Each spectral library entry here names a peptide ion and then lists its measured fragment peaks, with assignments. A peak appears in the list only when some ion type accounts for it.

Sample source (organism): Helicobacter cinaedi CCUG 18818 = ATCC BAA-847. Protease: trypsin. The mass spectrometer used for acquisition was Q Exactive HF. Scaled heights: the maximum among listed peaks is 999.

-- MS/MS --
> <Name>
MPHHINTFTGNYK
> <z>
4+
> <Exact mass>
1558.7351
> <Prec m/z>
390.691
      Peak    peak_mz     height Annotation
===========================================
         1    104.053        236 immonium M
         2    110.072        217 immonium H
         3    120.081        999 immonium F
         4    129.102        197    y(1)-18
         5    130.087        116    y(1)-17
         6    136.076        260 immonium Y
         7    147.113        157       y(1)
         8    159.077         30     int TG
         9    172.071         68     int GN
        10    188.103         19  int NT-28
        11    198.087         33  int NT-18
        12    201.105         21       a(2)
        13    207.125         20  int PH-28
        14    216.098         26     int NT
        15    228.135         18     int IN
        16    229.099         17       b(2)
        17    235.119        172     int PH
        18    273.119         73    int TGN
        19    275.125         94     int HH
        20    291.647         21     y(5)^2
        21    292.167         27    y(2)-18
        22    293.148         48    y(2)-17
        23    310.176        210       y(2)
        24    335.136         18    int GNY
        25    348.151         27    b(3)-18
        26    357.166         20  b(6)-17^2
        27    365.194         43    int HIN
        28    365.676        166     b(6)^2
        29    372.179        126    int PHH
        30    388.209         31    int HHI
        31    407.194        171    y(3)-17
        32    416.202        144     b(7)^2
        33    424.220         96       y(3)
        34    464.217         64    y(4)-17
        35    466.243         21   int HINT
        36    475.225         20       a(4)
        37    481.241        350       y(4)
        38    503.216         77       b(4)
        39    564.279         30    y(5)-18
        40    565.260         37    y(5)-17
        41    582.288        229       y(5)
        42    599.303         92  int PHHIN
        43    616.303         40       b(5)
        44    700.353         57 int PHHINT
        45    711.352         37    y(6)-18
        46    730.344         47       b(6)
        47    812.396         17    y(7)-18
        48    813.387         41    b(7)-18
        49    926.440         23    y(8)-18
P(correct): 99%

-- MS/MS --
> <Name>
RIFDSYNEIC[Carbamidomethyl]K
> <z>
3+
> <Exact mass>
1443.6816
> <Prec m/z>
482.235
      Peak    peak_mz     height Annotation
===========================================
         1    102.055         62 immonium E
         2    120.081        454 immonium F
         3    127.087         29  b(2)-17^2
         4    129.102        407    y(1)-18
         5    130.087        163    y(1)-17
         6    133.043         82 immonium C(cam)
         7    136.076        999 immonium Y
         8    147.113        258       y(1)
         9    216.099         34  int NE-28
        10    226.081         36  int NE-18
        11    242.197         43       a(2)
        12    244.092        137     int NE
        13    270.192        110       b(2)
        14    274.123         33 int IC[Carbamidomethyl]
        15    278.114         39     int YN
        16    289.134         80    y(2)-18
        17    290.116         40    y(2)-17
        18    307.144        435       y(2)
        19    357.177         80    int NEI
        20    389.268         55       a(3)
        21    417.261        135       b(3)
        22    420.228        150       y(3)
        23    515.258         54    b(4)-17
        24    531.261         59    y(4)-18
        25    532.288        590       b(4)
        26    549.266        101       y(4)
        27    591.325         66       a(5)
        28    601.310        204    b(5)-18
        29    619.321        562       b(5)
        30    646.287        117    y(5)-17
        31    663.315        184       y(5)
        32    754.387        130       a(6)
        33    782.382         92       b(6)
        34    809.351         51    y(6)-17
        35    896.422         43       b(7)
        36   1025.467         33       b(8)
P(correct): 99%